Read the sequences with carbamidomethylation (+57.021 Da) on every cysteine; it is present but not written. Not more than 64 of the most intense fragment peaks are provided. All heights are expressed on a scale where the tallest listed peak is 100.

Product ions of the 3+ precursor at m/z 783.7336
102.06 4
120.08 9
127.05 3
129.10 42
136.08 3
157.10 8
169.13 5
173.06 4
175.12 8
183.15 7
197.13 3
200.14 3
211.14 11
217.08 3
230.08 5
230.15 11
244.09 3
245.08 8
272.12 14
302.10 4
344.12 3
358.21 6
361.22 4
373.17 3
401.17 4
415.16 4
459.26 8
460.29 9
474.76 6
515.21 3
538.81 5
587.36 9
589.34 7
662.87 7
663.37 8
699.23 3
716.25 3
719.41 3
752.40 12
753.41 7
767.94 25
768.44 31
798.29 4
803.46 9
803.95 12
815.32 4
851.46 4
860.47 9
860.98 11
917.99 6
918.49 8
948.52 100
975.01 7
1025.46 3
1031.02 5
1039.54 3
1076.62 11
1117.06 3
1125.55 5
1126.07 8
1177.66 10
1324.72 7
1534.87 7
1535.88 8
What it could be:
1) VGDENDNAPIFTKPVYEVSVR, possible
2) VGDENDNAPLFTKPVYEVSVR, possible
Neutral mass: 2348.179 Da
Interpreted peaks for the leading candidate: 102.06: immonium E; 120.08: immonium F; 129.10: a2; 136.08: immonium Y; 157.10: b2; 169.13: int PV-CO; 173.06: int GD; 175.12: y1; 183.15: int PI-CO; 197.13: int PV; 211.14: int PI; 217.08: int DE-CO; 230.08: int ND; 230.15: int TK; 244.09: int EN; 245.08: int DE; 272.12: b3; 302.10: int GDE; 344.12: int NDN; 358.21: int PIF; 361.22: y3; 373.17: a4; 401.17: b4; 415.16: int NDNA; 459.26: int PIFT; 460.29: y4; 474.76: y8++; 515.21: b5; 538.81: y9++; 587.36: int PIFTK; 589.34: y5; 662.87: y11++; 663.37: y11++ 13C; 719.41: y12++; 752.40: y6; 767.94: y13++; 768.44: y13++ 13C; 798.29: b8-NH3; 803.46: y14++; 815.32: b8; 851.46: y7; 860.47: y15++; 860.98: y15++ 13C; 917.99: y16++; 918.49: y16++ 13C; 948.52: y8; 975.01: y17++; 1025.46: b10; 1031.02: y18-NH3++; 1039.54: y18++; 1076.62: y9; 1117.06: y20-NH3++; 1125.55: y20++; 1177.66: y10; 1324.72: y11; 1534.87: y13; 1535.88: y13 13C

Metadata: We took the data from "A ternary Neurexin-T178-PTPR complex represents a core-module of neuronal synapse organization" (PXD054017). Species in the dataset: Mus musculus and Rattus norvegicus. Digested with trypsin. The data were collected using HCD fragmentation.